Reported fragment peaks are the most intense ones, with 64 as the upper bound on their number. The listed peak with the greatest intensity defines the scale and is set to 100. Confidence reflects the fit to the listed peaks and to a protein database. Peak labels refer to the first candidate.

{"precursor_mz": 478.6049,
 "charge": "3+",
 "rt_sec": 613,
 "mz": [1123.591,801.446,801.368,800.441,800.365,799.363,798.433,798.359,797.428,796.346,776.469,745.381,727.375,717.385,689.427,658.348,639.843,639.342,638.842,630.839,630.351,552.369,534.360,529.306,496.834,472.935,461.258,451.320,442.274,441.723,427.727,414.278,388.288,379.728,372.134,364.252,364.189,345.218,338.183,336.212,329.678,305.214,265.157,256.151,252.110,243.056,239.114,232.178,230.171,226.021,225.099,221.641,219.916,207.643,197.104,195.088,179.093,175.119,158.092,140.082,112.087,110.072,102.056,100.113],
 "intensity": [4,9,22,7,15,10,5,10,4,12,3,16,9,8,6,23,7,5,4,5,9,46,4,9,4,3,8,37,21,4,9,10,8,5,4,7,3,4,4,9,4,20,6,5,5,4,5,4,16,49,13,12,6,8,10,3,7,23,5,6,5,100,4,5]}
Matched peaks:
mz,ion
451.320,y1 +K[TMTpro]
552.369,y2 +T
689.427,y3 +H
345.218,y3²⁺
442.274,b1 +[TMTpro]-H
221.641,b1²⁺
529.306,b2 +S
265.157,b2²⁺
658.348,b3 +E
329.678,b3²⁺
745.381,b4 +S
441.723,b5²⁺ +H
534.360,y2-H2O
336.212,y3-H2O²⁺
379.728,y4-H2O²⁺
256.151,b2-H2O²⁺
727.375,b4-H2O
364.189,b4-H2O²⁺
414.278,a1
630.351,a3
717.385,a4
197.104,int(SH-CO)
225.099,int(SH)
239.114,int(HT)
102.056,imm(E)
110.072,imm(H)
305.214,cleaved tag
Peptide matches:
1. [TMTpro]-HSESHTK[TMTpro] (confidence 99%)
Molecular formula: C49[13C]14H102N14[15N]4O19; Calculated monoisotopic mass: 1432.7920 Da; Mass error: +0.6 ppm; Explained intensity: 56%; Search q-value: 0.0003

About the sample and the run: The origin of the sample is Arabidopsis thaliana. Experimental condition: material: seedlings; medium: MS solid medium. The enzyme used for digestion was trypsin. Measured on Q Exactive HF (HCD).